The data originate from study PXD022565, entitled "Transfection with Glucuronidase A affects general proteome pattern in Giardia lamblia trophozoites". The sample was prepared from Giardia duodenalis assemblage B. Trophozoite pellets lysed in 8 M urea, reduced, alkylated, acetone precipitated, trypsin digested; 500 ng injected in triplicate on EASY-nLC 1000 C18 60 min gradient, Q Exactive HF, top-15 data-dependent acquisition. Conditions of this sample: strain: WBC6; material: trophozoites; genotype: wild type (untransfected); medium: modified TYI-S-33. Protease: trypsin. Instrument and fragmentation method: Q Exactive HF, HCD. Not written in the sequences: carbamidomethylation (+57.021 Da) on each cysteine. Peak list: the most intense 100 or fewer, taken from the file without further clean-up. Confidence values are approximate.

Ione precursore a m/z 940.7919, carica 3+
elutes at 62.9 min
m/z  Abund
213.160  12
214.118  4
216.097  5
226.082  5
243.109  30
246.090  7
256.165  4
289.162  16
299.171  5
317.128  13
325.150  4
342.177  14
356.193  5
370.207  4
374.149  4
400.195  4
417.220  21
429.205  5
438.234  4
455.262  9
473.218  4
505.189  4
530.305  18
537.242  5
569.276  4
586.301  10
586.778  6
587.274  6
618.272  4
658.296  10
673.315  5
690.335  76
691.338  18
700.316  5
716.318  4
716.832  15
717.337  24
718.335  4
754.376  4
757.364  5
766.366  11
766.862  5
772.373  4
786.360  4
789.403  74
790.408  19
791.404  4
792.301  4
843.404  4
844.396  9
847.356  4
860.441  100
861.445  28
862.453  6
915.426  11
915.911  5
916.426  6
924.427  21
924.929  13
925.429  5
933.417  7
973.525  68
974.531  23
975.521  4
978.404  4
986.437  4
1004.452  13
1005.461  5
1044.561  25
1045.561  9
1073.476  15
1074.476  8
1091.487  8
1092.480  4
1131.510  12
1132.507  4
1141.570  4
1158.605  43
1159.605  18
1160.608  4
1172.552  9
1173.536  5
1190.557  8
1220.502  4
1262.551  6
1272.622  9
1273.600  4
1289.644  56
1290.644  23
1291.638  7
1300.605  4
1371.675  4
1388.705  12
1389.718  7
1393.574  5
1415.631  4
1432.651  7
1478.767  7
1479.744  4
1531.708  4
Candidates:
1) VLGGQMMSEASVNQVMNALAVCIQNR | almost certain
Mods: only the fixed ones
Calculated monoisotopic mass: 2819.3551 Da
Error: -0.4 ppm
Share of listed intensity explained: 80%
Cleavages seen: 19 of 25
Measured neutral mass: 2819.354 Da
Matched peaks: y7 = 860.441, y5 = 690.335, y6 = 789.403, y8 = 973.525, y11 = 1289.644, y10 = 1158.605, int(NQ) = 243.109, y7 13C = 861.445, y9 = 1044.561, b7 = 717.337, y8 13C = 974.531, y11 13C = 1290.644, y3 = 417.220, y6 13C = 790.408, y10 13C = 1159.605, y4 = 530.305, y5 13C = 691.338, y2 = 289.162, b11-H2O = 1073.476, int(VNQ) = 342.177, int(GQM) = 317.128, b10 = 1004.452, b2 = 213.160, y12 = 1388.705, b6 = 586.301, y11-NH3 = 1272.622, b5 = 455.262, b12-H2O = 1172.552, y9 13C = 1045.561, b11-H2O 13C = 1074.476, b12 = 1190.557, b11 = 1091.487, b14 = 1432.651, b9 = 933.417, y11 13C2 = 1291.638, y12 13C = 1389.718, int(MN) = 246.090, y7 13C2 = 862.453, int(NAL) = 299.171, b10 13C = 1005.461, int(IQN) = 356.193, y5-NH3 = 673.315, b7-NH3 = 700.316, b12-NH3 = 1173.536, y6-NH3 = 772.373, int(VN) = 214.118, int(ALA) = 256.165, b10-H2O = 986.437, b8-H2O = 786.360, b7 13C = 718.335, y6 13C2 = 791.404, y10-NH3 = 1141.570, int(NQVM) = 473.218, y10 13C2 = 1160.608, b6-NH3 = 569.276, int(GGQM) = 374.149, b5-NH3 = 438.234, y12-NH3 = 1371.675, y3-NH3 = 400.195, b14-NH3 = 1415.631, int(NALA) = 370.207